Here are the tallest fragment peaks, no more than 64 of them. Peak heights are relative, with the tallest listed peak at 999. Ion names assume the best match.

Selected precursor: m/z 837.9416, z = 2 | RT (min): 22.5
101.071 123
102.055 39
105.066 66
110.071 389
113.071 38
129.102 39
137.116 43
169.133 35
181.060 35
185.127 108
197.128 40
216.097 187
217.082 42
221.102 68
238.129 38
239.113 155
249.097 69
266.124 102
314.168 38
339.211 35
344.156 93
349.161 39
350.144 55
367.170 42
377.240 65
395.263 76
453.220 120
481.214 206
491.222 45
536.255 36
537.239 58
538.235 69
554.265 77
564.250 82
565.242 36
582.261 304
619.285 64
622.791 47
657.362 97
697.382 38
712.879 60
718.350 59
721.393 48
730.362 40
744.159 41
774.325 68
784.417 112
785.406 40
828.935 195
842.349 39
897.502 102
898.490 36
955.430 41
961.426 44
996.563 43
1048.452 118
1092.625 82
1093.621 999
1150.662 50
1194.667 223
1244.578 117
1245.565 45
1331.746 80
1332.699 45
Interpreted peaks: 185.127 y1 +R(+10.01), 395.263 y3 +PL, 697.382 y6 +SSQ, 784.417 y7 +S, 897.502 y8 +L, 996.563 y9 +V, 1093.621 y10 +P, 1194.667 y11 +T, 216.097 b2 +SQ, 344.156 b3 +Q, 481.214 b4 +H, 582.261 b5 +T, 657.362 y12-H2O^2, 721.393 y13-H2O^2, 564.250 b5-H2O, 453.220 a4, 554.265 a5, 828.935 prec-H2O^2, 169.133 internal-PV-CO, 197.128 internal-PV, 221.102 internal-HT-H2O, 238.129 internal-QH-CO, 239.113 internal-HT, 266.124 internal-QH, 349.161 internal-QHT-H2O, 367.170 internal-QHT, 101.071 immonium Q, 110.071 immonium H
Assignment: SQQHTPVLSSSQPLR(+10.01) (0.99)
Mods: a heavy SILAC label on R15; Formula: C64[13C]6H117N19[15N]4O24; Calculated mass: 1673.8725 Da; Precursor error: -2.3 ppm; Matched intensity: 68%; Bonds covered: 10 of 14; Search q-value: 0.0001; From protein: TATA box-binding protein-associated factor RNA polymerase I subunit C (TAF1C, Q15572); Taxon: Homo sapiens; Order not fixed by the main ion series: S1-Q2, S10-Q12, P13-L14

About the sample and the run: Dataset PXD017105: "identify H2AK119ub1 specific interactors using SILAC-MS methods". Sample source (organism): Homo sapiens. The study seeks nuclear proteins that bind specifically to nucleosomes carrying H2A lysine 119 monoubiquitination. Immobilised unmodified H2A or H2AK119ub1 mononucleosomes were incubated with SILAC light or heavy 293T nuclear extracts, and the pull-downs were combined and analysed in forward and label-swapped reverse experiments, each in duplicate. Protein cleavage by trypsin. Tandem mass spectra were obtained on Q Exactive by means of HCD fragmentation.